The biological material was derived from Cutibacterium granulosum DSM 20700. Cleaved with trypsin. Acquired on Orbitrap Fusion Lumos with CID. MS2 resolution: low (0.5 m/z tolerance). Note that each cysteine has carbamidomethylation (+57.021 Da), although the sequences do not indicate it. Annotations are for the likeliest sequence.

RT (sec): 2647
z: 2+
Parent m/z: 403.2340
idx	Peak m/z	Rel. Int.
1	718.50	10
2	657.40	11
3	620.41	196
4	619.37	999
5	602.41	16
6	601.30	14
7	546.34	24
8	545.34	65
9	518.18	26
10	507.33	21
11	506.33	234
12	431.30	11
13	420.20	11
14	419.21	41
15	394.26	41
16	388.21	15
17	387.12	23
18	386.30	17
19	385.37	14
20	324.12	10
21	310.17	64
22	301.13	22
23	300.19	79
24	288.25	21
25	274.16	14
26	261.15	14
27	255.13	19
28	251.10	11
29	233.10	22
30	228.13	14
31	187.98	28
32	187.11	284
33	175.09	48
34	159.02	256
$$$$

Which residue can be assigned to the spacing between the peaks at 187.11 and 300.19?
The difference is 113.08, which corresponds to leucine or isoleucine (L/I), residue mass 113.08.

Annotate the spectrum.
175.09 y1 +R, 288.25 y2 +L, 419.21 y3 +M, 506.33 y4 +S, 619.37 y5 +L, 310.17 y5++, 187.11 b2 +SV, 300.19 b3 +L, 387.12 b4 +S, 518.18 b5 +M, 159.02 a2, 394.26 precursor-H2O++, 420.20 y3 M+1, 507.33 y4 M+1, 620.41 y5 M+1

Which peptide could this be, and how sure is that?
  SVLSMLR: confident

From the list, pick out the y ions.
y1, y2, y3, y4 and y5.